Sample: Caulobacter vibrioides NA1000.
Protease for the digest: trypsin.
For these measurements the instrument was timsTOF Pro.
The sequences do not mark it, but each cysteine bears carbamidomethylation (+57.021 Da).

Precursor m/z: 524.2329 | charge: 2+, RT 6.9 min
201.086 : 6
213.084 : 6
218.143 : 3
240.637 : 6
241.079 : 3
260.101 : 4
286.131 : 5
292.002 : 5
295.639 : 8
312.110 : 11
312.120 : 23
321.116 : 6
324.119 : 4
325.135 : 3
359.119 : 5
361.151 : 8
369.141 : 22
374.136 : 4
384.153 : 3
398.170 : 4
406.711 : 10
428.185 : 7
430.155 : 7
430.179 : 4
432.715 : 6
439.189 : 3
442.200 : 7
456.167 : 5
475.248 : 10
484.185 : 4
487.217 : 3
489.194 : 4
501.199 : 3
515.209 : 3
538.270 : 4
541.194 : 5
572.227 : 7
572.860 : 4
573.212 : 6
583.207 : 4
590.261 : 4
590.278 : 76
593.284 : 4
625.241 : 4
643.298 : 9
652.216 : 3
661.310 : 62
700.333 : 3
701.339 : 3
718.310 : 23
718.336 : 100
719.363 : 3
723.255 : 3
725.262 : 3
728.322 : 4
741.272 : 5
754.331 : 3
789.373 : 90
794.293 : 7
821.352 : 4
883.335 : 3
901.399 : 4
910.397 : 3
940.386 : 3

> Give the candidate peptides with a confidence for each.
EEAGADDAAAK
Confidence: 0.99
Next best: none in contention

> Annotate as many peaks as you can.
718.336: y8+
789.373: y9+
590.278: y6+
661.310: y7+
312.120: b3-H2O+
369.141: b4-H2O+
475.248: y5+
643.298: y7-H2O+
295.639: y6++
201.086: int(EA)
573.212: b6+
359.119: int(GADD)
741.272: b8-H2O+
901.399: y10-NH3+
241.079: b2-H2O+
883.335: b10-H2O+
700.333: y8-H2O+

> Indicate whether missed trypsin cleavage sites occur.
No.

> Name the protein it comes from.
Lipoprotein (CCNA_03938, A0A0H3IXN5), residues 28 to 38.

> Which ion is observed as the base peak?
At m/z 718.336 the ion is y8+, which denotes the last 8 residues (GADDAAAK), charge 1+.

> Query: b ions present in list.
b6.